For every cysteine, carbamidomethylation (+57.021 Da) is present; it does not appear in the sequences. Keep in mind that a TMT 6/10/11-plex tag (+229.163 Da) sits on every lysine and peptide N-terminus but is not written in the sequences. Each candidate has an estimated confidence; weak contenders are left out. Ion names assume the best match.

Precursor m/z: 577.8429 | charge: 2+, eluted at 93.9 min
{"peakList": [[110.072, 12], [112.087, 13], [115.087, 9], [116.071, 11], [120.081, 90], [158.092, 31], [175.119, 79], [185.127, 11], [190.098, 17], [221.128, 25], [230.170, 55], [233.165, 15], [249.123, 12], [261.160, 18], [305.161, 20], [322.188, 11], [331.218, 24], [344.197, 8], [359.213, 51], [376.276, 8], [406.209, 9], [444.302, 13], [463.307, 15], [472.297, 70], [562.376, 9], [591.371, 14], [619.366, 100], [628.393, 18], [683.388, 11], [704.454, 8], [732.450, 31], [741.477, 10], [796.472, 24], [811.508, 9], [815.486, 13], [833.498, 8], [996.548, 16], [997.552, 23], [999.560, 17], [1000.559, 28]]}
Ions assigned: 175.119: y(1); 322.188: y(2); 683.388: y(5); 796.472: y(6); 359.213: b(1); 472.297: b(2); 619.366: b(3); 732.450: b(4); 833.498: b(5); 158.092: y(1)-NH3; 305.161: y(2)-NH3; 406.209: y(3)-NH3; 815.486: b(5)-H2O; 331.218: a(1); 444.302: a(2); 591.371: a(3); 704.454: a(4); 221.128: int TF-CO; 233.165: int IF-CO; 249.123: int TF; 261.160: int IF; 112.087: R-NH3 immonium; 120.081: F immonium; 230.170: intact tag
Best match: EIFITFR
Certainty: almost certain, 99%
Alternative assignments: none
Formula: C53[13C]4H88N11[15N]O13
Theoretical neutral mass: 1153.6698 Da
Mass error: +1.2 ppm
Intensity explained: 77%
Bond coverage: 6 of 6
Protein: DnaJ homolog subfamily A member 3, mitochondrial (DNAJA3, Q96EY1)
Position in protein: 326-332
Taxon: Homo sapiens
Observed mass: 1153.671 Da
Order taken from the database: none

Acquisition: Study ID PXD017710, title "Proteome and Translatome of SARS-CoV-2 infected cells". The origin of the sample is Homo sapiens. Recorded for this sample: run type: fraction series; material: cells; fraction: 7. The proteins underwent trypsin digestion. These are HCD spectra acquired on Q Exactive HF.